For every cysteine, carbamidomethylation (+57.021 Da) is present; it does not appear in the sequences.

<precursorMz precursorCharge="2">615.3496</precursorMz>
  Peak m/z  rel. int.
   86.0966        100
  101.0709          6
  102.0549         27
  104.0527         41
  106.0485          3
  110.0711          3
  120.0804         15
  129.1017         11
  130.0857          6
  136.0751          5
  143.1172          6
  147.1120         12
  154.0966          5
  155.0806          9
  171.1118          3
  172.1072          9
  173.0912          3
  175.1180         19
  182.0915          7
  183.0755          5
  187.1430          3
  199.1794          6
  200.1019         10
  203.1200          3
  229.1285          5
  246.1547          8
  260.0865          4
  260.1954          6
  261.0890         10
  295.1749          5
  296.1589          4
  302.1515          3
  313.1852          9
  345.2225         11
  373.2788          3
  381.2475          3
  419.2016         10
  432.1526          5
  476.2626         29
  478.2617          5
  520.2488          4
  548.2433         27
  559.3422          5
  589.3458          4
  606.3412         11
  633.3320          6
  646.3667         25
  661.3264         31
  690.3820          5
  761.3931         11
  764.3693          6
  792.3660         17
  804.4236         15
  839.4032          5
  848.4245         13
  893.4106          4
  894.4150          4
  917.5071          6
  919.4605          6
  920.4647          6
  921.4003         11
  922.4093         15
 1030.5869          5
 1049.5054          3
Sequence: QALINMGEILK (prob. 99%)
Modified residues: none; Theoretical neutral mass: 1228.6849 Da; Precursor error: -0.2 ppm; Matched intensity: 47%; Backbone bonds with an ion: 8 of 10; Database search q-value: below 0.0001; Precursor neutral mass: 1228.685 Da; Residues the ladder does not order: Q1-A2, G7-E8
Annotation:
- imm. L/I, 86.0966
- a1, 101.0709
- imm. E, 102.0549
- imm. M, 104.0527
- y1-H2O, 129.1017
- y1-NH3, 130.0857
- y1, 147.1120
- a2, 172.1072
- b2-H2O, 182.0915
- b2-NH3, 183.0755
- b2, 200.1019
- y2, 260.1954
- b3-H2O, 295.1749
- b3-NH3, 296.1589
- b3, 313.1852
- y3, 373.2788
- int NMGE, 432.1526
- y5, 559.3422
- precursor-H2O^2+, 606.3412
- y6, 690.3820
- y7, 804.4236
- b8-H2O, 839.4032
- y8, 917.5071
- y9, 1030.5869
Further peaks fit a co-eluting peptide: RFDEIMEASDGIMVAR (3+, m/z 613.96): y1 175.1180, y2 246.1547, y3 345.2225, b3 419.2016, y4 476.2626, b4 548.2433, y5 589.3458, y6 646.3667, b5 661.3264, y7 761.3931, b6 792.3660, y8 848.4245, y9 919.4605

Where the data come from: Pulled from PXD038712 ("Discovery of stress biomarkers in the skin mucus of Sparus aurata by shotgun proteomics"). Origin (species): Sparus aurata. Sample details: material: skin mucus; treatment: hypoxia. Digestion of the proteins employed trypsin. Source instrument: Q Exactive.